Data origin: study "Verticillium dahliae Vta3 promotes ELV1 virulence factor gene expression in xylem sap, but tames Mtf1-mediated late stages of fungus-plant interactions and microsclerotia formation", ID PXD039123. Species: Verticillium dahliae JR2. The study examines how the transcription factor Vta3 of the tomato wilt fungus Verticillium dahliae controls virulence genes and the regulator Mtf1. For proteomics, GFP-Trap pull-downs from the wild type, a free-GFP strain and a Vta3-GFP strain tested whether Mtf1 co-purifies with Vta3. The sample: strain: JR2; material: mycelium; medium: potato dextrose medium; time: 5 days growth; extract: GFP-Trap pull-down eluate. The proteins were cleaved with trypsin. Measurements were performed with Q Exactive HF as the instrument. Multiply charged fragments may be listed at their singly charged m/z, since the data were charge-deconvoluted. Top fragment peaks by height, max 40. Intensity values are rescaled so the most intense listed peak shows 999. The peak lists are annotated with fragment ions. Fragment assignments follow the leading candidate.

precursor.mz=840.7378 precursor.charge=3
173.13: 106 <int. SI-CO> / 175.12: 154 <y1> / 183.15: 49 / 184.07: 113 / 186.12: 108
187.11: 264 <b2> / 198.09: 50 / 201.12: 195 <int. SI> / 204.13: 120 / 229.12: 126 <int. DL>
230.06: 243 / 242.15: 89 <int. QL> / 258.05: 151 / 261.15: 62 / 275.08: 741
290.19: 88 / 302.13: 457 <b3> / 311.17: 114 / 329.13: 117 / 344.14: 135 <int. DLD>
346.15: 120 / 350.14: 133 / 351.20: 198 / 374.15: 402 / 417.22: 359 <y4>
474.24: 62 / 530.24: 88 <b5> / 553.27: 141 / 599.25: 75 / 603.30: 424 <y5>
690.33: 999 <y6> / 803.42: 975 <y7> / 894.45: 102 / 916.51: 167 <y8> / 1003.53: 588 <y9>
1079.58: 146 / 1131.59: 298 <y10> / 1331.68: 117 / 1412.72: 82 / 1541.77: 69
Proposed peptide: SVDLDSWTDEQLQSILSWGNAR (confident)
Modified residues: none
Elemental formula: C109H166N30O39
Precursor mass error: -0.5 ppm
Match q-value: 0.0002
Source protein: Arf-GAP domain-containing protein (BJF96_g2776, A0A2J8C9Q9)
Location: 72-93
Measured neutral mass: 2519.192 Da
Stretches of unproven order: S1-V2, L4-D5, S6-L12, G19-A21